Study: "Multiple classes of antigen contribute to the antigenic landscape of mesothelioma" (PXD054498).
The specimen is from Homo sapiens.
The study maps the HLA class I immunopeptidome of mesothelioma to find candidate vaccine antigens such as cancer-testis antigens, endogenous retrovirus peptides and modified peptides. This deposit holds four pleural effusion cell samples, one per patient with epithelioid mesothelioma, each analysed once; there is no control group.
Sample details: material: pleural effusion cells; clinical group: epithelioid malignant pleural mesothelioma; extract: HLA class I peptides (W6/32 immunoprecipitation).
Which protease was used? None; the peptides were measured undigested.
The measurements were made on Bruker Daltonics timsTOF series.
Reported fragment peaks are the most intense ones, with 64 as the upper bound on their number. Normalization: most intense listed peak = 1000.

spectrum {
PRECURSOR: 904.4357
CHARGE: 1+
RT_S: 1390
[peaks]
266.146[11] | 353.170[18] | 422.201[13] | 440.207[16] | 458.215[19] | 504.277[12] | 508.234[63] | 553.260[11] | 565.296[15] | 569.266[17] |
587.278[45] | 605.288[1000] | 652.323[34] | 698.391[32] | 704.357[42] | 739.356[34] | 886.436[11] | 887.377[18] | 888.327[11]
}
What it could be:
#1 EAVPPASSF	firm, 99%
Modifications: none | Precursor error: -5.9 ppm | Intensity explained: 89% | Backbone bonds with an ion: 6 of 8 | Protein match: Nuclear pore complex protein Nup214 (NUP214, P35658) | Position in protein: 1580-1588 | Observed mass: 903.428 Da | Order taken from the database: E1-A2, P5-A6
Assigned peaks:
ion	m/z
internal-PPA	266.146
internal-PPASS	440.207
y5	508.234
b6	565.296
y6-18	587.278
y6	605.288
b7	652.323
y7	704.357
b8	739.356
prec-18	886.436